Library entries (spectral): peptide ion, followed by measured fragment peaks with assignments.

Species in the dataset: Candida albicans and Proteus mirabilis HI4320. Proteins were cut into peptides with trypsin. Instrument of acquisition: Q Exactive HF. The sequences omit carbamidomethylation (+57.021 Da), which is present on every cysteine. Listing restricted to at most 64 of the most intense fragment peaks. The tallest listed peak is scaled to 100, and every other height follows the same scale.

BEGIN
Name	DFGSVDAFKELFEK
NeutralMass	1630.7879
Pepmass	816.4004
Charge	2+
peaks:
120.081 → 84 (imm F)
120.090 → 6
129.102 → 32 (y_1-18)
130.066 → 9
130.086 → 16 (y_1-17)
136.076 → 11
145.061 → 7 (internal GS)
147.112 → 20 (y_1)
157.133 → 8
159.076 → 18 (internal DA-28)
159.092 → 13
159.113 → 6
173.092 → 6
175.086 → 16
175.119 → 12
185.128 → 9
187.071 → 11 (internal DA)
187.088 → 5
190.086 → 5
191.117 → 5
197.128 → 10
203.102 → 11
205.098 → 6 (internal FG)
207.112 → 6
214.084 → 5
215.104 → 5 (internal VD)
215.139 → 12 (internal EL-28)
217.099 → 8
226.118 → 8
228.135 → 6
231.097 → 9
235.107 → 100 (a_2)
240.135 → 7
242.149 → 5
243.133 → 10 (internal EL)
249.123 → 5 (internal FE-28)
258.144 → 16 (y_2-18)
263.102 → 41 (b_2)
276.158 → 5 (y_2)
277.118 → 8 (internal FE)
284.172 → 7
286.139 → 6 (internal VDA)
297.154 → 6
302.133 → 12 (internal SVD)
320.123 → 19 (b_3)
334.141 → 5 (internal DAF)
348.158 → 7
359.157 → 5 (internal GSVD)
389.145 → 18 (b_4-18)
407.159 → 7 (b_4)
423.222 → 11 (y_3)
462.241 → 5 (y_7-17^2)
476.247 → 5 (internal AFKE)
518.299 → 6 (y_4-18)
536.308 → 12 (y_4)
591.271 → 7
647.325 → 9
665.347 → 11 (y_5)
793.448 → 8 (y_6)
834.395 → 7
940.513 → 8 (y_7)
1011.534 → 5 (y_8)
1126.561 → 6 (y_9)
1127.577 → 7
END
Confidence: high, 99%

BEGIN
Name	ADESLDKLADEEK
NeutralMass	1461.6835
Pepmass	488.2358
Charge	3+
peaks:
120.081 → 54
129.102 → 100 (y_1-18)
130.086 → 44 (y_1-17)
133.061 → 8
136.075 → 34
141.066 → 39
141.102 → 26
143.118 → 10
145.097 → 10
147.113 → 48 (y_1)
157.096 → 7
157.133 → 28
159.077 → 19 (a_2)
169.097 → 27
169.133 → 52
171.149 → 15
173.092 → 10
173.128 → 24
175.119 → 22
187.071 → 21 (b_2)
187.144 → 41
195.087 → 11
197.128 → 31
199.107 → 10
199.144 → 10
201.123 → 22
204.134 → 13
215.138 → 14
216.329 → 9
217.082 → 17
226.119 → 14
233.165 → 8
240.133 → 11
244.129 → 11
245.075 → 18
258.143 → 26 (y_2-18)
267.116 → 23
268.165 → 8
276.153 → 14 (y_2)
282.180 → 8
296.196 → 11
332.637 → 8
341.193 → 20
352.162 → 10
373.207 → 11
387.188 → 11 (y_3-18)
438.236 → 8
456.219 → 12
472.288 → 14
478.204 → 8
484.166 → 9
520.225 → 11 (y_4)
536.284 → 10
555.201 → 7
555.286 → 8
583.195 → 7
591.262 → 19 (y_5)
601.330 → 11
698.385 → 15
704.341 → 16 (y_6)
749.365 → 24
880.413 → 17
947.451 → 8
1094.539 → 7
END
Confidence: high, 99%

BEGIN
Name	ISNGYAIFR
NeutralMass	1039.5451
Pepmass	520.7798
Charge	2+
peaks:
120.081 → 68 (imm F)
129.102 → 78
130.066 → 9
130.087 → 19
131.119 → 6
136.076 → 88 (imm Y)
141.102 → 8
143.118 → 8
147.113 → 27
158.093 → 11 (y_1-17)
159.092 → 23
170.060 → 7
173.129 → 19 (a_2)
175.119 → 51 (y_1)
183.113 → 16 (b_2-18)
183.150 → 10
185.128 → 11
185.164 → 12
190.098 → 6
192.102 → 14
193.097 → 12
197.165 → 9
200.140 → 7
201.124 → 14 (b_2)
202.084 → 8
211.107 → 7
211.144 → 7
215.140 → 11
217.138 → 7
228.134 → 24
237.123 → 100
243.134 → 12
249.126 → 7
249.160 → 18
258.146 → 10
260.197 → 11
265.118 → 11
290.114 → 12
292.129 → 9 (internal GYA)
305.162 → 16 (y_2-17)
322.187 → 8 (y_2)
335.135 → 10 (internal NGY)
342.177 → 15
347.191 → 14
377.147 → 6
435.273 → 12 (y_3)
481.312 → 13
498.340 → 8
506.313 → 30 (y_4)
533.273 → 11
588.348 → 8
598.409 → 8
669.369 → 10 (y_5)
697.477 → 8
701.417 → 8
726.394 → 19 (y_6)
775.403 → 15
797.523 → 13
798.527 → 23
829.487 → 8
840.437 → 23 (y_7)
841.427 → 7
910.439 → 9 (y_8-17)
927.471 → 44 (y_8)
END
Confidence: high, 99%